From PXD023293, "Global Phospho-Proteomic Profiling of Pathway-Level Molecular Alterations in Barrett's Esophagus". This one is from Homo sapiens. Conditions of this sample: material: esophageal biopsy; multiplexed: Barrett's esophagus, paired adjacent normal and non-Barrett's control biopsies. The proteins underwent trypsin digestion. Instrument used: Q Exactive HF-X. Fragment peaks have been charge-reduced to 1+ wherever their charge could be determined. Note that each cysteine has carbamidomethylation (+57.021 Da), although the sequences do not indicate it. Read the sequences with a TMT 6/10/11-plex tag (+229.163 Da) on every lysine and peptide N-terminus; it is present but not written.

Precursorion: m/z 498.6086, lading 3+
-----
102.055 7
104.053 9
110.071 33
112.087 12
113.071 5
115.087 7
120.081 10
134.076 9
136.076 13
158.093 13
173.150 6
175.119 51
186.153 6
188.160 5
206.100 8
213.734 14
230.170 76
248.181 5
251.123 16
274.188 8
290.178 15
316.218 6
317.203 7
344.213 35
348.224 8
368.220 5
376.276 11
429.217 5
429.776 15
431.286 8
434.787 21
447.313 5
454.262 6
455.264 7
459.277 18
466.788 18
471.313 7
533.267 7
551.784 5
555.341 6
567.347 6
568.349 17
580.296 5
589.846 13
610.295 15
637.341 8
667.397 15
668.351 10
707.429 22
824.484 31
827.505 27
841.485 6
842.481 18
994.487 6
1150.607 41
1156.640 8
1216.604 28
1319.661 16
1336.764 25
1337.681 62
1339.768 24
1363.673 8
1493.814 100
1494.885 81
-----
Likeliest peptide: NPNDEKYR
P(correct): 0.98
Mods: only the fixed ones | Formula: C59[13C]8H106N16[15N]2O20 | Intensity explained: 36% | Backbone bonds with an ion: 5 of 7 | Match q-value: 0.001 | Species: Homo sapiens | Neutral mass: 1492.804 Da | Residues the ladder does not order: P2-D4
Marked peaks:
-----
102.055 7 [imm. E]
104.053 9 [?]
110.071 33 [?]
112.087 12 [imm. R-NH3]
113.071 5 [?]
115.087 7 [?]
120.081 10 [?]
134.076 9 [?]
136.076 13 [imm. Y]
158.093 13 [y1-NH3]
173.150 6 [?]
175.119 51 [y1]
186.153 6 [?]
188.160 5 [?]
206.100 8 [?]
213.734 14 [?]
230.170 76 [intact tag]
248.181 5 [?]
251.123 16 [?]
274.188 8 [?]
290.178 15 [?]
316.218 6 [a1]
317.203 7 [?]
344.213 35 [b1]
348.224 8 [y3²⁺]
368.220 5 [?]
376.276 11 [?]
429.217 5 [?]
429.776 15 [?]
431.286 8 [?]
434.787 21 [?]
447.313 5 [?]
454.262 6 [?]
455.264 7 [?]
459.277 18 [?]
466.788 18 [?]
471.313 7 [?]
533.267 7 [?]
551.784 5 [?]
555.341 6 [?]
567.347 6 [?]
568.349 17 [?]
580.296 5 [?]
589.846 13 [?]
610.295 15 [?]
637.341 8 [?]
667.397 15 [?]
668.351 10 [?]
707.429 22 [?]
824.484 31 [y4]
827.505 27 [?]
841.485 6 [?]
842.481 18 [?]
994.487 6 [?]
1150.607 41 [y7]
1156.640 8 [b6]
1216.604 28 [?]
1319.661 16 [?]
1336.764 25 [?]
1337.681 62 [?]
1339.768 24 [?]
1363.673 8 [?]
1493.814 100 [precursor]
1494.885 81 [?]
-----